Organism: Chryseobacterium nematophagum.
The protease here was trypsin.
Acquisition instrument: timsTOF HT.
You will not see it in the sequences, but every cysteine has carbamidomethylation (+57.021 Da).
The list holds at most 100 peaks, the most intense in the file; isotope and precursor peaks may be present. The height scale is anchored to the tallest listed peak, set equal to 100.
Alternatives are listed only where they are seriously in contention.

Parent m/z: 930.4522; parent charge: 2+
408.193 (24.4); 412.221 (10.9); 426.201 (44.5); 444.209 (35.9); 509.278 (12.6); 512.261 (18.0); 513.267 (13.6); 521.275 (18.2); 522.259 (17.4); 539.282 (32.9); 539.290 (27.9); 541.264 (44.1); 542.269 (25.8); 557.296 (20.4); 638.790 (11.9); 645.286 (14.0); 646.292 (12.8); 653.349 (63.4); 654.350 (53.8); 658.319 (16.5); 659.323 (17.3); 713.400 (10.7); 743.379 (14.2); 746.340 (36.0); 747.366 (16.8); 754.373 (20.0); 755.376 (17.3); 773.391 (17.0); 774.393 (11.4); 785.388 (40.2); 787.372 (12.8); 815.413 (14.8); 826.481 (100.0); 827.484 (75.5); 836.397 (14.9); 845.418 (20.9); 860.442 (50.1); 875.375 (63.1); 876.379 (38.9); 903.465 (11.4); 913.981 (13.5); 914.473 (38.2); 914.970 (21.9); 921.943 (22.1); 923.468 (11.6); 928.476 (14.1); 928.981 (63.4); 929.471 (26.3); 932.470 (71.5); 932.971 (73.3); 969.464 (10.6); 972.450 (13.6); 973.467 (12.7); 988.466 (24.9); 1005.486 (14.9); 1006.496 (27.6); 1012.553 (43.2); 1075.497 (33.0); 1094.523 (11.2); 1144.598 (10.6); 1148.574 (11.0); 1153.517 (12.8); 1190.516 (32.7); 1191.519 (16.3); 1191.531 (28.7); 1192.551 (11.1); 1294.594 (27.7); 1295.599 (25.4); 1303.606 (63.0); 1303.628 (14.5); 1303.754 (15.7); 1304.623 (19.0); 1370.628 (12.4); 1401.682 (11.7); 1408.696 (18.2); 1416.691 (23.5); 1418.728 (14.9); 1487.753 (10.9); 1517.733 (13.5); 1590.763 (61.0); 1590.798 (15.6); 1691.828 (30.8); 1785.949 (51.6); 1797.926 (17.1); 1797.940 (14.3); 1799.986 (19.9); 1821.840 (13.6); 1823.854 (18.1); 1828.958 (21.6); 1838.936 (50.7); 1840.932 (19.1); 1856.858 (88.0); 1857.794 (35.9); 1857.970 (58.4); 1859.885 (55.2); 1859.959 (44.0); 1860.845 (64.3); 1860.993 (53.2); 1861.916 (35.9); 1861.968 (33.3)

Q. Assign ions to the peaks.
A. 645.286 is y5 | 746.340 is y6 | 875.375 is y7 | 988.466 is y8 | 1075.497 is y9 | 1190.516 is y10 | 1303.606 is y11 | 1416.691 is y12 | 1517.733 is y13 | 444.209 is b4 | 557.296 is b5 | 426.201 is b4-H2O | 539.282 is b5-H2O | 653.349 is b6-NH3 | 921.943 is prec-NH3²⁺ | 1859.885 is prec | 654.350 is b6-NH3+i | 876.379 is y7+i | 1191.519 is y10+i

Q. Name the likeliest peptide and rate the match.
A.
1. ENVTILDSIETYDYGK (confident)